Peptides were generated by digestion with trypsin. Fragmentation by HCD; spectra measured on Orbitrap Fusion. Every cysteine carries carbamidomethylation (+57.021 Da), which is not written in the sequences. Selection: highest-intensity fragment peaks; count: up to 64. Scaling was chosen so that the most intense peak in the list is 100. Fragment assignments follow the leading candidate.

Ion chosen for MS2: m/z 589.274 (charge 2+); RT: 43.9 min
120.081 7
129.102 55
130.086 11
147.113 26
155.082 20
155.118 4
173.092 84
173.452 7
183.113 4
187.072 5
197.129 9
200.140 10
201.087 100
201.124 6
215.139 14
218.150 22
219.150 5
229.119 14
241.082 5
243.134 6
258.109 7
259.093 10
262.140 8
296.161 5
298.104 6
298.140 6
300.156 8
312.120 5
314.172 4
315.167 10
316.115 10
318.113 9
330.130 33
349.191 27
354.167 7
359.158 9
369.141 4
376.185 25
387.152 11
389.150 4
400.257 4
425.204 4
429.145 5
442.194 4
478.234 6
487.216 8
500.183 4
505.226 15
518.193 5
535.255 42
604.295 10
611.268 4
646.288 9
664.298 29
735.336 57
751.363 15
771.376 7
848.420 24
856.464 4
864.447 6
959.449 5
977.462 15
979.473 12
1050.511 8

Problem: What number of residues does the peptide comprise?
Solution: The peptide is 11 residues long.

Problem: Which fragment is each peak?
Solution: y1-H2O = 129.102 | y1-NH3 = 130.086 | y1 = 147.113 | a2 = 173.092 | int. EG = 187.072 | b2 = 201.087 | y2-NH3 = 201.124 | int. EL-CO = 215.139 | y2 = 218.150 | int. EE-H2O = 241.082 | int. EL = 243.134 | int. AEG = 258.109 | int. EE = 259.093 | int. ELA-H2O = 296.161 | int. EGE-H2O = 298.104 | b3-H2O = 312.120 | int. ELA = 314.172 | int. EGE = 316.115 | int. GEM = 318.113 | b3 = 330.130 | y3 = 349.191 | int. AEGE = 387.152 | int. GEMA = 389.150 | b4-H2O = 425.204 | y4 = 478.234 | y5 = 535.255 | y6-H2O = 646.288 | y6 = 664.298 | y7 = 735.336 | y8 = 848.420 | y9-H2O = 959.449 | y9 = 977.462

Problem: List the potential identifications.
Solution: AEELAEGEMAK, probability 99%
Another precursor seems to contribute: KADIFVENDK, 2+, precursor 589.81. Ions: b2 = 200.140 | y2 = 262.140 | b3 = 315.167 | y3 = 376.185 | y4 = 505.226 | y5 = 604.295 | y6 = 751.363 | y7 = 864.447 | y8 = 979.473 | y9 = 1050.511